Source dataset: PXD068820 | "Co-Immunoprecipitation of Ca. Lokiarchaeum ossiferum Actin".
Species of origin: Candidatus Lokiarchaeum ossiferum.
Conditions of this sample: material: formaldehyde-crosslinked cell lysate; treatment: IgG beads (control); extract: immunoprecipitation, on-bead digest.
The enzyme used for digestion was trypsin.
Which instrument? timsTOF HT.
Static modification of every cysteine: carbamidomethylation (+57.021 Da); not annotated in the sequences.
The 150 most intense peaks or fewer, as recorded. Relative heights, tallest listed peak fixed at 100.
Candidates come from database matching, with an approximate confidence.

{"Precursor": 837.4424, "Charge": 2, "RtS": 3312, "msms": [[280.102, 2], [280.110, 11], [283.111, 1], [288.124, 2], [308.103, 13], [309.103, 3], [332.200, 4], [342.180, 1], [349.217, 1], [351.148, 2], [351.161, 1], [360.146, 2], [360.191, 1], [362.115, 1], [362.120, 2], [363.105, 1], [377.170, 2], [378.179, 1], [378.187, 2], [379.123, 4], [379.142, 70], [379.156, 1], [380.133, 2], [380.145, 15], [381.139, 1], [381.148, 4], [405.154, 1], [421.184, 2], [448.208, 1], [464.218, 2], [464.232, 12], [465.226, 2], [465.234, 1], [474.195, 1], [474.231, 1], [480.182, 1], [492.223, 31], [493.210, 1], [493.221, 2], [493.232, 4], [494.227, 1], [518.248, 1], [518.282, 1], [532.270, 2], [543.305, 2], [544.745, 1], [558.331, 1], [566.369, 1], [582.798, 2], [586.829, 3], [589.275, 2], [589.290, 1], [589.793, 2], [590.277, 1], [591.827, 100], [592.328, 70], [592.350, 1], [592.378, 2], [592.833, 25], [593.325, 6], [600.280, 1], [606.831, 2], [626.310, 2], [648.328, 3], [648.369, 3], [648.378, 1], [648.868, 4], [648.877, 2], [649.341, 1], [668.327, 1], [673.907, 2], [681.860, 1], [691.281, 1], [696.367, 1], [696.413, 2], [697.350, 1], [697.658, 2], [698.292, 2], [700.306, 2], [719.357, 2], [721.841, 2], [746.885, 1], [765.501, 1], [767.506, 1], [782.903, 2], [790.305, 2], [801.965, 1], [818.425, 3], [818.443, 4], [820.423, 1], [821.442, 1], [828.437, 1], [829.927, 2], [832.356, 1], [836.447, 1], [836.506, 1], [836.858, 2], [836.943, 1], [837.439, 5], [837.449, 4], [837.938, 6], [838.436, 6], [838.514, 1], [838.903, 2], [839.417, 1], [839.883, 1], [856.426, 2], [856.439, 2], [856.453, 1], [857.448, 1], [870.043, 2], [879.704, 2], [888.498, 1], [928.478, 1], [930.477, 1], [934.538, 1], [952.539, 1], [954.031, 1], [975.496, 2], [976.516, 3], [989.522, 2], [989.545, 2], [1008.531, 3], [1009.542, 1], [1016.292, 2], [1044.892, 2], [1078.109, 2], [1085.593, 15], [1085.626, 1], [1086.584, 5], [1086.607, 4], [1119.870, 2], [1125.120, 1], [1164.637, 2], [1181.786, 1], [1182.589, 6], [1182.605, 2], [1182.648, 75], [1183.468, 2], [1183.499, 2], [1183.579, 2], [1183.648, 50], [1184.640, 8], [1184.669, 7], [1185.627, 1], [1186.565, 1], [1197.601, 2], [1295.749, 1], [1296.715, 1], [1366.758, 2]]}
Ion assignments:
* 377.170 = y3 +SDR
* 648.328 = y6 +SAI
* 818.443 = y8 +AV
* 1085.593 = y11 +PGI
* 543.305 = y11++
* 1182.648 = y12 +P
* 591.827 = y12++
* 1295.749 = y13 +L
* 648.369 = y13++
* 1366.758 = y14 +A
* 308.103 = b2 +CF
* 379.142 = b3 +A
* 492.223 = b4 +L
* 589.275 = b5 +P
* 856.439 = b8 +PGI
* 360.146 = y3-NH3
* 1164.637 = y12-H2O
* 668.327 = b6-H2O
* 1008.531 = b10-H2O
* 280.110 = a2
* 351.148 = a3
* 464.232 = a4
* 828.437 = precursor-H2O++
* 837.439 = precursor++
* 309.103 = b2 isotope
* 380.145 = b3 isotope
* 381.148 = b3 2nd isotope
* 465.234 = a4 isotope
* 590.277 = b5 isotope
* 592.328 = y12++ isotope
* 592.833 = y12++ 2nd isotope
* 648.868 = y13++ isotope
* 648.877 = y13++ isotope
* 837.938 = precursor++ isotope
* 838.436 = precursor++ 2nd isotope
* 857.448 = b8 isotope
* 1009.542 = b10-H2O isotope
Plausible peptides:
- CFALPPGIAVSAISDR [90%]
Molecular formula: C74H120N20O22S
Error: +5.7 ppm
Cleavages seen: 7 of 15
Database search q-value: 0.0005
Protein: 2-aminoethylphosphonate--pyruvate transaminase (NEF87_002045, A0ABY6HQH5)
Position in protein: 201-216
Order not shown by the fragments: C1-F2, P6-I8, A9-V10, S11-I13, S14-R16